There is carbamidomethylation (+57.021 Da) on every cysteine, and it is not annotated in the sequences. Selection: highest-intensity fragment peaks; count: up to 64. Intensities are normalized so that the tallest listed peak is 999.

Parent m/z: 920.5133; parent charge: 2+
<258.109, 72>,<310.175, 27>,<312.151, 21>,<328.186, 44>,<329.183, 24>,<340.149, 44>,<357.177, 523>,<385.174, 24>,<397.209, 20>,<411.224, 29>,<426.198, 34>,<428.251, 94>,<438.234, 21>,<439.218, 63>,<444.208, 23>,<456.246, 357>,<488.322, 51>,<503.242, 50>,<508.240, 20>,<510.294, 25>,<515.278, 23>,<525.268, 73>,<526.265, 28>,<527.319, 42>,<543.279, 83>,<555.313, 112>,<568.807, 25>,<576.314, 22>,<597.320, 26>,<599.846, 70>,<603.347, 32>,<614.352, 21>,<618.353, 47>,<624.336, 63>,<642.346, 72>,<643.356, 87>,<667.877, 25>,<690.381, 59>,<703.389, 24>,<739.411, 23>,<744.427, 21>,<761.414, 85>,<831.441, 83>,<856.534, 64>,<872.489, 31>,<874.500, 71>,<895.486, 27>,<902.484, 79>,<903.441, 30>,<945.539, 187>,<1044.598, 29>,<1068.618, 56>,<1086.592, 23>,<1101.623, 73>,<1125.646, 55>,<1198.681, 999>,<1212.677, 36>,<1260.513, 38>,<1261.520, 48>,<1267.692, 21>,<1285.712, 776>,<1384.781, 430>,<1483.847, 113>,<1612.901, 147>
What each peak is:
488.322 → y4
603.347 → y5
690.381 → y6
761.414 → y7
874.500 → y8
945.539 → y9
1044.598 → y10
1101.623 → y11
1198.681 → y12
599.846 → y12^2+
1285.712 → y13
643.356 → y13^2+
1384.781 → y14
1483.847 → y15
1612.901 → y16
357.177 → b3
456.246 → b4
555.313 → b5
642.346 → b6
895.486 → b9
1267.692 → y13-18
340.149 → b3-17
438.234 → b4-18
439.218 → b4-17
624.336 → b6-18
329.183 → a3
428.251 → a4
527.319 → a5
614.352 → a6
258.109 → QE internal
310.175 → EVV-18 internal
328.186 → EVV internal
Matches:
  VQEVVSPGVALASDTLVR (0.99)
Molecular formula: C80H138N22O27
Precursor error: +1.0 ppm
Intensity explained: 80%
Backbone bonds with an ion: 13 of 17
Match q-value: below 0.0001
Species: Myxococcus xanthus
Stretches of unproven order: V1-Q2, T15-R18

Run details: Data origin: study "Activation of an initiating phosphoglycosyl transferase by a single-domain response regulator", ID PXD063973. The sample was sourced from Myxococcus xanthus DK 1622. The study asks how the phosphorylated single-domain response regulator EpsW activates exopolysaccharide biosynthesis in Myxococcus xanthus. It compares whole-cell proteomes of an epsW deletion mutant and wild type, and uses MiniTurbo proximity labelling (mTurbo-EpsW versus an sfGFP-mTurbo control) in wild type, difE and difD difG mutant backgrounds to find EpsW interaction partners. Proteolysis: trypsin. Mass spectrometer Orbitrap Exploris 480, fragmentation HCD.